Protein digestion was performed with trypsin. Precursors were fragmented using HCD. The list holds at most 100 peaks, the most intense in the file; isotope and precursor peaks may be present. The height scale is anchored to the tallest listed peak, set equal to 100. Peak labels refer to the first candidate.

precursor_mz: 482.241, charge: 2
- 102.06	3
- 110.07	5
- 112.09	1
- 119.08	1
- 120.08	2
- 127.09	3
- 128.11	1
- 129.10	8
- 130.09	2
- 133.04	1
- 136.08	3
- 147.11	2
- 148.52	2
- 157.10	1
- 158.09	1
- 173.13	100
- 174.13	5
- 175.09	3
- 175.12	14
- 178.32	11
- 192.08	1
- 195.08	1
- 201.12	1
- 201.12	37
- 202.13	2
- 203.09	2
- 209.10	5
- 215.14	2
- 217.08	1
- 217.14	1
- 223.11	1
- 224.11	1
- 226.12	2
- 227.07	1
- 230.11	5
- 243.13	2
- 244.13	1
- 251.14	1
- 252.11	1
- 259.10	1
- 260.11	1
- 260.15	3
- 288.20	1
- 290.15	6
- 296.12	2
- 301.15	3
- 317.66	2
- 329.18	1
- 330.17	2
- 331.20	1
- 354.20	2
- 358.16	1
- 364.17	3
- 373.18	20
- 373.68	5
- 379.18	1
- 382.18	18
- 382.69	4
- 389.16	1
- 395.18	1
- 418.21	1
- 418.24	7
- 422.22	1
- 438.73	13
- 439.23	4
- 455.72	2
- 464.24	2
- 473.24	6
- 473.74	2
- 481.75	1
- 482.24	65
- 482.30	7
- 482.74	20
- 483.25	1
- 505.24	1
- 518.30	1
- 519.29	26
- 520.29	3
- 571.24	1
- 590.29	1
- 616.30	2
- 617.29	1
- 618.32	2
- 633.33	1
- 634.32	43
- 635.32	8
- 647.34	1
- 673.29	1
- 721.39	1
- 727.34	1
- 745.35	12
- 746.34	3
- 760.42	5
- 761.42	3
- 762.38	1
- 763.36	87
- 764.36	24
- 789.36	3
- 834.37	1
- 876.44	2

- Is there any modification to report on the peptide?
  Yes, it is modified: deamidation on N7.

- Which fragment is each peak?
  175.12 = y1 +R; 290.15 = y2 +N(+0.98); 418.24 = y3 +K; 519.29 = y4 +T; 260.15 = y4²⁺; 634.32 = y5 +D; 317.66 = y5²⁺; 763.36 = y6 +E; 382.18 = y6²⁺; 876.44 = y7 +L; 438.73 = y7²⁺; 201.12 = b2 +SL; 330.17 = b3 +E; 789.36 = b7; 395.18 = b7²⁺; 158.09 = y1-NH3; 251.14 = y4-H2O²⁺; 616.30 = y5-H2O; 617.29 = y5-NH3; 745.35 = y6-H2O; 373.18 = y6-H2O²⁺; 173.13 = a2; 473.24 = parent-H2O²⁺; 482.24 = parent²⁺; 215.14 = int(LE-CO); 217.08 = int(DT); 243.13 = int(LE); 244.13 = int(KN(+0.98)); 358.16 = int(LED); 102.06 = immonium E; 112.09 = immonium R-NH3; 174.13 = a2 M+1; 202.13 = b2 M+1; 373.68 = y6-H2O²⁺ M+1; 382.69 = y6²⁺ M+1; 439.23 = y7²⁺ M+1; 473.74 = parent-H2O²⁺ M+1; 482.74 = parent²⁺ M+1; 483.25 = parent²⁺ M+2; 520.29 = y4 M+1; 635.32 = y5 M+1; 764.36 = y6 M+1

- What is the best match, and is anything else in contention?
  SLEDTKN(+0.98)R
Posterior probability: 99%

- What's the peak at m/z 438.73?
  You are looking at y7²⁺ at m/z 438.73, which corresponds to the last 7 residues (LEDTKNR), charge 2+.

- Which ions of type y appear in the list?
  y1, y2, y3, y4, y5, y6 and y7.

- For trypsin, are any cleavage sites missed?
  1 in total, after K6.